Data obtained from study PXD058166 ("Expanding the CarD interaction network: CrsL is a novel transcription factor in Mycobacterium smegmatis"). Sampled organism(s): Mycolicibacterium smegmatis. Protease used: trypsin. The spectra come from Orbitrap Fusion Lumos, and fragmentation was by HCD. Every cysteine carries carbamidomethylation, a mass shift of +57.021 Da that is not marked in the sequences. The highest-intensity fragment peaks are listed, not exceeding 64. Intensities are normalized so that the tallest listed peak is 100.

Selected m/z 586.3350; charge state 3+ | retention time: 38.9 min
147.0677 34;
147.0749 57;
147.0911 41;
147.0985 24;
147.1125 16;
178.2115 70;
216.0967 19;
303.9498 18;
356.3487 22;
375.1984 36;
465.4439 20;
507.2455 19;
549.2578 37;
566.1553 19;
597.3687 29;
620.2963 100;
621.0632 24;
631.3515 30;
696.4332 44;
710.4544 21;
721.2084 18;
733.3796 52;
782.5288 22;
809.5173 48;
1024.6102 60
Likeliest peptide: VLREVVLSQLATGESR
Confidence in the match: 90%
PTMs: none | Calculated mass: 1755.9843 Da | Mass error: -0.6 ppm | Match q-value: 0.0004 | Taxon: Mycolicibacterium smegmatis | Neutral mass: 1755.983 Da | Residues the ladder does not order: V1-V5, S8-Q9, T12-R16
Ions assigned:
147.0677 34 unknown;
147.0749 57 unknown;
147.0911 41 unknown;
147.0985 24 unknown;
147.1125 16 unknown;
178.2115 70 unknown;
216.0967 19 y4-NH3²⁺;
303.9498 18 unknown;
356.3487 22 unknown;
375.1984 36 unknown;
465.4439 20 unknown;
507.2455 19 unknown;
549.2578 37 y5;
566.1553 19 unknown;
597.3687 29 b5;
620.2963 100 y6;
621.0632 24 unknown;
631.3515 30 unknown;
696.4332 44 b6;
710.4544 21 unknown;
721.2084 18 unknown;
733.3796 52 y7;
782.5288 22 unknown;
809.5173 48 b7;
1024.6102 60 b9